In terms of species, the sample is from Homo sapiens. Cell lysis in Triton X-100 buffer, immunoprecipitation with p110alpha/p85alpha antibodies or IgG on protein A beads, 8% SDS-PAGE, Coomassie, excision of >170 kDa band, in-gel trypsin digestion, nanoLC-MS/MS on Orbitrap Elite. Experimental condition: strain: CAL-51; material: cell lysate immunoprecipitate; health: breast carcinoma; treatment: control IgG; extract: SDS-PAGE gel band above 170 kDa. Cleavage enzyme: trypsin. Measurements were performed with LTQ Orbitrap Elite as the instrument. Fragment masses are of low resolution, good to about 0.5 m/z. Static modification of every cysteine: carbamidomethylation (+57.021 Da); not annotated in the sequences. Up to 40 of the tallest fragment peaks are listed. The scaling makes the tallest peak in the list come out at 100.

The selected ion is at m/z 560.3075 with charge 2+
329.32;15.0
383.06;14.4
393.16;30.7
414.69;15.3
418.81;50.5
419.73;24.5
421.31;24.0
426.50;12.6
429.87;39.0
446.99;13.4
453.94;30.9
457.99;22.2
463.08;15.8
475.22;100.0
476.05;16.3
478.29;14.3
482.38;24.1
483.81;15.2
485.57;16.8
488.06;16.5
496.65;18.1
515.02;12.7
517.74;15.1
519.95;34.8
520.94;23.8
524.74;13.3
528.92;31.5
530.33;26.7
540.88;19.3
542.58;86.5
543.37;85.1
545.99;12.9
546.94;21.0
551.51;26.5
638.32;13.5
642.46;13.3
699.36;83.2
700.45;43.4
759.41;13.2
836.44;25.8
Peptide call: AVLHGCPLPR
P(correct): 0.99
Other contenders: nothing close
Elemental formula: C49H82N16O12S | Mass error: -1.3 ppm | Explained intensity: 37% | Source protein: Cortactin-binding protein 2 (CTTNBP2, Q8WZ74) | Taxon: Homo sapiens | Stretches of unproven order: A1-V2, P7-R10
Fragment annotation:
| m/z | ion |
|---|---|
| 418.81 | y7^2+ |
| 421.31 | b4 |
| 475.22 | y8^2+ |
| 478.29 | b5 |
| 482.38 | y4 |
| 551.51 | p-H2O^2+ |
| 638.32 | b6 |
| 642.46 | y5 |
| 699.36 | y6 |
| 700.45 | y6 isotope |
| 836.44 | y7 |